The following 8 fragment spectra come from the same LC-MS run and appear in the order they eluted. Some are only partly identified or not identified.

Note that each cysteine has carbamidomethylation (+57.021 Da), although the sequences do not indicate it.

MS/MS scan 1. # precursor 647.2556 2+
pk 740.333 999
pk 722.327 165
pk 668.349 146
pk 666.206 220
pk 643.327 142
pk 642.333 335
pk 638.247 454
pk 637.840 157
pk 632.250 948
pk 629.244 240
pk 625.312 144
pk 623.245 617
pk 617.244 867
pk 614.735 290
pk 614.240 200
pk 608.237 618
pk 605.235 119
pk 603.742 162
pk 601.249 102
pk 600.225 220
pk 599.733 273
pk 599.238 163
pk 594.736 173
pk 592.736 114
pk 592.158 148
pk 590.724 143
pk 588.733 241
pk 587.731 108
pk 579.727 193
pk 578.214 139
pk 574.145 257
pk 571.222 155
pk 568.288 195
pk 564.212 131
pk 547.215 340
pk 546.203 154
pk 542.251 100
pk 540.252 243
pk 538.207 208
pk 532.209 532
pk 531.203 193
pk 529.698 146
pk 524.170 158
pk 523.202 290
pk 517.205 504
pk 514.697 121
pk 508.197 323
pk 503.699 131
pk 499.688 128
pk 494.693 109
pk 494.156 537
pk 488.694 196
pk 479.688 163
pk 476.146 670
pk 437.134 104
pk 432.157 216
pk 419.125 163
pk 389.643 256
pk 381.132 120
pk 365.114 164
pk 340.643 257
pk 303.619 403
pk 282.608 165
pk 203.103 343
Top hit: AEGPGRGDEPSPS + a calcium ion in place of two protons (+37.947 Da) (site open)
Estimated confidence: 0.90
Peak assignments: 203.103 y(2) | 538.207 y(11)-H2O++ | 546.203 b(11)++ | 547.215 y(11)++ | 568.288 b(6) | 594.736 b(12)++ | 625.312 b(7) | 638.247 parent-H2O++ | 722.327 b(8)-H2O | 740.333 b(8)

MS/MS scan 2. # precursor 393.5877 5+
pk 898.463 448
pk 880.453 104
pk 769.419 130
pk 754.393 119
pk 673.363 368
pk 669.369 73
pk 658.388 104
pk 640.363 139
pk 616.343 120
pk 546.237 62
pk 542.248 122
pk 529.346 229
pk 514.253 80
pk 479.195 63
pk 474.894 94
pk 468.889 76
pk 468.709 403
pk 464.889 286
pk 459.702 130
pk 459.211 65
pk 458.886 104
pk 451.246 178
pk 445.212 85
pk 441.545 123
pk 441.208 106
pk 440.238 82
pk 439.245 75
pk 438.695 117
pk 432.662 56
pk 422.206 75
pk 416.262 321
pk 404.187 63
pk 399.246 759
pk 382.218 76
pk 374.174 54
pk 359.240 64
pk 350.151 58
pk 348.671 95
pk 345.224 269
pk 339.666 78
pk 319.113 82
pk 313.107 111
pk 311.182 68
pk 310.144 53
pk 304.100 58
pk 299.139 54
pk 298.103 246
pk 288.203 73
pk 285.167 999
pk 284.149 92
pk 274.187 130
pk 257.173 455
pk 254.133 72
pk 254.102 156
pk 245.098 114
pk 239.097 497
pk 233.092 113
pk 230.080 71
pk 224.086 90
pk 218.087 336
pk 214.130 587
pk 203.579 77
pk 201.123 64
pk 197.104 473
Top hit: GRAPCAGPSREEELAAVR, carrying a calcium ion in place of two protons (+37.947 Da) at an undetermined site
Estimated confidence: 0.90
Peak assignments: 197.104 b(2)-NH3 | 214.130 b(2) | 257.173 a(3) | 274.187 y(2) | 285.167 b(3) | 345.224 y(3) | 382.218 b(4) | 416.262 y(4) | 468.709 y(8)-H2O++ | 474.894 y(13)+++ | 479.195 b(13)+++ | 514.253 a(5) | 529.346 y(5) | 542.248 b(5) | 658.388 y(6) | 769.419 y(7)-H2O

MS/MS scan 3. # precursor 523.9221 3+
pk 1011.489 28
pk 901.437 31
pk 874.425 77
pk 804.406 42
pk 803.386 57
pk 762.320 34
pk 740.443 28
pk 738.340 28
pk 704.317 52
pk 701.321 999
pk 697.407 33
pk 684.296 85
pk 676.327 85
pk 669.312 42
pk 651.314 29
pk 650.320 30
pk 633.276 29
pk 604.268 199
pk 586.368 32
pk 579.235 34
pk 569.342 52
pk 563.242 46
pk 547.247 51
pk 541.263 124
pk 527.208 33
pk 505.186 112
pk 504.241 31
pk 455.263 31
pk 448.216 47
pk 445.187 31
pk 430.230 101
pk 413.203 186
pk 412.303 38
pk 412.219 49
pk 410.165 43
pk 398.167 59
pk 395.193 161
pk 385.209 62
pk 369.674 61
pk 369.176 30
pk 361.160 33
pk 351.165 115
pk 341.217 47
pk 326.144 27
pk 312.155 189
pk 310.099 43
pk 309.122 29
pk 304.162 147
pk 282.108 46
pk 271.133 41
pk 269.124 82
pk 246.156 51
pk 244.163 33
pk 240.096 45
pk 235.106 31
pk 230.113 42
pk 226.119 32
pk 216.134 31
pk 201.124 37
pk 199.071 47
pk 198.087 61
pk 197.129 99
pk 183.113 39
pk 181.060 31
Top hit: (+26.02)-LGDTQQSIPGNEER
Estimated confidence: 0.90
Peak assignments: 183.113 SI-H2O internal | 197.129 b(2) | 201.124 SI internal | 230.113 TQ internal | 269.124 PGN internal | 304.162 y(2) | 312.155 b(3) | 351.165 y(6)++ | 385.209 a(4) | 395.193 b(4)-H2O | 398.167 PGNE internal | 413.203 b(4) | 527.208 PGNEE internal | 541.263 b(5) | 547.247 y(4) | 604.268 y(5) | 651.314 b(6)-H2O | 684.296 y(6)-NH3 | 701.321 y(6) | 738.340 b(7)-H2O | 901.437 y(8) | 1011.489 y(9)-H2O

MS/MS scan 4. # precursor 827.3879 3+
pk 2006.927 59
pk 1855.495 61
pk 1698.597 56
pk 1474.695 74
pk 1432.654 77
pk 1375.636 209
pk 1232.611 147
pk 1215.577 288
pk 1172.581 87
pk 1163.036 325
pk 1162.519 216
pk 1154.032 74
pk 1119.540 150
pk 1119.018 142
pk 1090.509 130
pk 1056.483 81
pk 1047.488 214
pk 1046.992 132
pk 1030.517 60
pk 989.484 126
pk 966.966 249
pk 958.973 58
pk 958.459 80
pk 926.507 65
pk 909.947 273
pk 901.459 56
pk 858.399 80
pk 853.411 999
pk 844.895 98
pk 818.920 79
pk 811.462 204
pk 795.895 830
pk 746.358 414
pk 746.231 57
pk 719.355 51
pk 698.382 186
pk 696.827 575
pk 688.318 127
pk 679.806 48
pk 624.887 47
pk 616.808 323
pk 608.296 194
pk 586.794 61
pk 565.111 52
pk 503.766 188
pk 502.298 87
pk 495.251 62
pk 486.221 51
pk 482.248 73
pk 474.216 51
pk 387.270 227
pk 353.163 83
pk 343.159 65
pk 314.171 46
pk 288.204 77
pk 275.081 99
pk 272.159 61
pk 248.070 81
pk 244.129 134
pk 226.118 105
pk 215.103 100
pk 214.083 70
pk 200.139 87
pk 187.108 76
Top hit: GVSGSCNIDVVCPEGN(-17.03)GHRDVIR
Estimated confidence: 0.70
Close rivals: another sequence or form (prob. 0.30)
Peak assignments: 187.108 VS internal | 215.103 DV internal | 226.118 b(3)-H2O | 244.129 b(3) | 248.070 SC internal | 275.081 CN internal | 288.204 y(2) | 314.171 DVV internal | 343.159 NID internal | 387.270 y(3) | 495.251 y(9)-NH3++ | 502.298 y(4) | 503.766 y(9)++ | 608.296 y(11)-NH3++ | 616.808 y(11)++ | 688.318 y(12)-NH3++ | 696.827 y(12)++ | 746.358 y(13)++ | 795.895 y(14)++ | 844.895 y(15)-NH3++ | 853.411 y(15)++ | 909.947 y(16)++ | 958.459 y(17)-NH3++ | 966.966 y(17)++ | 989.484 y(9)-NH3 | 1046.992 y(18)++ | 1047.488 y(18)++ iso1 | 1090.509 y(19)++ | 1119.018 y(20)++ | 1154.032 y(21)-NH3++ | 1162.519 y(21)++ | 1215.577 y(11)-NH3 | 1232.611 y(11) | 1375.636 y(12)-NH3 | 1474.695 y(13)-NH3

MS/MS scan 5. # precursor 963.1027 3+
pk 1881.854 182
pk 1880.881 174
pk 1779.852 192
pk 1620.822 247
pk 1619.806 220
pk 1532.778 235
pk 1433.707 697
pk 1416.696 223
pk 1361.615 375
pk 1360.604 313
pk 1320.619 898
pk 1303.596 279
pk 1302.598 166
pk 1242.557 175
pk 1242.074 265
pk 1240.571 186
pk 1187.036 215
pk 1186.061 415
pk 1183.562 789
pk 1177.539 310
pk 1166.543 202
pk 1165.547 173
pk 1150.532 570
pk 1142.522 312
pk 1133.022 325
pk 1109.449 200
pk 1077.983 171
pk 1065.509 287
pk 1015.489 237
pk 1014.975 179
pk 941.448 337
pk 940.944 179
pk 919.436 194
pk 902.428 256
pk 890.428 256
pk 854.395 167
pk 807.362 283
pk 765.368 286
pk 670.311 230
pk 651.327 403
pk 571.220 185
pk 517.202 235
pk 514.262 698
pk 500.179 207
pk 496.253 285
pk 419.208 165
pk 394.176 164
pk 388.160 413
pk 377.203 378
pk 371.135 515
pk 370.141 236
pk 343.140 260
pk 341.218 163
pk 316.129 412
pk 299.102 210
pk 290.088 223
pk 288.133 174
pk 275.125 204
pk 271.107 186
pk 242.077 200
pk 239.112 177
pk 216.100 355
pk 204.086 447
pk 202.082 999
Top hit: SNWEAGNTFTCSVLHE(-18.01)GLHNHHTEK
Estimated confidence: 0.85
Close rivals: another sequence or form (prob. 0.15)
Peak assignments: 202.082 b(2) | 239.112 HT internal | 275.125 HH internal | 288.133 WE-CO internal | 316.129 WE internal | 371.135 b(3)-NH3 | 377.203 y(3) | 388.160 b(3) | 419.208 LHE(-18.01)G internal | 496.253 y(4)-H2O | 500.179 b(4)-NH3 | 514.262 y(4) | 517.202 b(4) | 571.220 b(5)-NH3 | 651.327 y(5) | 765.368 y(6) | 890.428 y(15)++ | 902.428 y(7) | 940.944 y(16)++ | 941.448 y(16)++ iso1 | 1015.489 y(8) | 1150.532 y(20)++ | 1165.547 y(10)-H2O | 1166.543 y(10)-NH3 | 1177.539 y(21)-NH3++ | 1183.562 y(10) | 1186.061 y(21)++ | 1242.074 y(22)-NH3++ | 1302.598 y(11)-H2O | 1303.596 y(11)-NH3 | 1320.619 y(11) | 1416.696 y(12)-NH3 | 1433.707 y(12) | 1532.778 y(13) | 1619.806 y(14) | 1620.822 y(14) iso1 | 1779.852 y(15) | 1880.881 y(16)

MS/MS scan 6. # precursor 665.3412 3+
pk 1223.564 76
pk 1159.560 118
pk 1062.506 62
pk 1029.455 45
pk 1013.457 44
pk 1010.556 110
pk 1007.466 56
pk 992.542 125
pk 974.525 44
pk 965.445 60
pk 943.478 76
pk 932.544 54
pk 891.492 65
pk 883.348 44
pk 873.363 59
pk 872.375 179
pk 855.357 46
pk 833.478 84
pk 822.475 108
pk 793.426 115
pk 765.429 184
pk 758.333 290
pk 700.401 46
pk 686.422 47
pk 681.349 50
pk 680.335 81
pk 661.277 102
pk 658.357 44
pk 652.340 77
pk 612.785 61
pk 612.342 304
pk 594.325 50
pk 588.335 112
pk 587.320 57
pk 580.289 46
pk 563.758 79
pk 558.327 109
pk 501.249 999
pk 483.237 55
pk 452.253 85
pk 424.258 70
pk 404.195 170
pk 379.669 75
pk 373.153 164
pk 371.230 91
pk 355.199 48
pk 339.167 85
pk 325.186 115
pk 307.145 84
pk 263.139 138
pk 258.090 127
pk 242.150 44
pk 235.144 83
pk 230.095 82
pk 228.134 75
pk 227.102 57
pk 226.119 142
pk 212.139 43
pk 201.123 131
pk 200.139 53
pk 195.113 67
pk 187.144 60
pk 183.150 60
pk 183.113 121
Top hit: APQVYVLPPPEEEM(+15.99)TKK with a sodium ion in place of a proton (+21.982 Da) (unlocalised)
Estimated confidence: 0.40
Close rivals: another sequence or form (prob. 0.60)
Peak assignments: 563.758 y(9)++ | 588.335 y(5)-CH4SO | 652.340 y(5) | 658.357 b(6) | 1029.455 y(8) | 1062.506 y(9)-CH4SO | 1159.560 y(10)-CH4SO | 1223.564 y(10)

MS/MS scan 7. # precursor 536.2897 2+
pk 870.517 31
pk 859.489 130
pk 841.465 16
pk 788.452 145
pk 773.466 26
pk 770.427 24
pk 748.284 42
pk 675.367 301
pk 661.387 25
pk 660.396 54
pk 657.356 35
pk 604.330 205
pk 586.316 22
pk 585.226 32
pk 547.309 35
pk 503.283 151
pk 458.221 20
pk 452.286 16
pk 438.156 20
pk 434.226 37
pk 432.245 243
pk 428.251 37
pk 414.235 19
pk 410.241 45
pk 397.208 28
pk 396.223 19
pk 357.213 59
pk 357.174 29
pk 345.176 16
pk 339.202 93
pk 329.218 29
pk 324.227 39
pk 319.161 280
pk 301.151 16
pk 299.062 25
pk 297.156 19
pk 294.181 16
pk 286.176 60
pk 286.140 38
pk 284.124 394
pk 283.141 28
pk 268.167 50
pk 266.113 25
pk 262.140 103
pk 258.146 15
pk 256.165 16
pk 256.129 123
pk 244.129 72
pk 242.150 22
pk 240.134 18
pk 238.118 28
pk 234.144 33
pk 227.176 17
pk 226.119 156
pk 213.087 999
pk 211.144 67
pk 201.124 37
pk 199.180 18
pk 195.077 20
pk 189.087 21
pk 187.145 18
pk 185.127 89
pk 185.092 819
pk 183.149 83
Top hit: (+26.02)-DAALATALGDK
Estimated confidence: 0.85
Close rivals: another sequence or form (prob. 0.15)
Peak assignments: 185.092 a(2) | 185.127 AL internal | 195.077 b(2)-H2O | 213.087 b(2) | 242.150 ALG internal | 244.129 y(2)-H2O | 256.129 a(3) | 256.165 AAL internal | 262.140 y(2) | 266.113 b(3)-H2O | 268.167 LAT-H2O internal | 284.124 b(3) | 286.140 LGD internal | 286.176 LAT internal | 301.151 y(3)-H2O | 319.161 y(3) | 357.174 ALGD internal | 357.213 ALAT internal | 397.208 b(4) | 414.235 y(4)-H2O | 432.245 y(4) | 503.283 y(5) | 586.316 y(6)-H2O | 604.330 y(6) | 657.356 y(7)-H2O | 675.367 y(7) | 788.452 y(8) | 859.489 y(9)

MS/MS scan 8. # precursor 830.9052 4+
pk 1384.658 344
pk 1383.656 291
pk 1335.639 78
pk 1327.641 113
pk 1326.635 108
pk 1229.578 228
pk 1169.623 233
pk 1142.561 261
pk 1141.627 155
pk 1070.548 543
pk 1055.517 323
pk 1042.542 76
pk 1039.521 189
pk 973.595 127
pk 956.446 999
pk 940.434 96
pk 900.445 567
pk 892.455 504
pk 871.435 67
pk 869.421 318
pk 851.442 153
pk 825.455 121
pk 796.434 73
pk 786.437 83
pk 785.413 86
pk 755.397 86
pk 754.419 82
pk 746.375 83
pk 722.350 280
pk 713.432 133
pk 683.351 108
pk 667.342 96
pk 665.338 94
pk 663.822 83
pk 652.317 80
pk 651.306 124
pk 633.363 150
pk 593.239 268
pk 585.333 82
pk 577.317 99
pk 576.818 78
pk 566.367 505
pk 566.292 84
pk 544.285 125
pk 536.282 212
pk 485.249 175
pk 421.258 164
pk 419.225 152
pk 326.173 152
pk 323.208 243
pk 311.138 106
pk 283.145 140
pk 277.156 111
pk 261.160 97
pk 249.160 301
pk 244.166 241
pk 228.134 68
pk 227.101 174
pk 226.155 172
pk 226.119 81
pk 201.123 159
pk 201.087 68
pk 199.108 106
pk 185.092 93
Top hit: ISRVEAEDLGVYYCFQAS(+27.99)HFPRTFGGGTK
Estimated confidence: 0.30
Close rivals: another sequence or form (prob. 0.70)
Peak assignments: 201.123 b(2) | 419.225 y(5) | 566.292 y(6) | 585.333 b(5) | 667.342 y(7) | 785.413 b(7) | 900.445 b(8) | 1070.548 b(10) | 1141.627 a(11) | 1169.623 b(11) | 1327.641 b(22)++

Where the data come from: Cleaved with trypsin. Spectra were recorded on Q Exactive using HCD fragmentation.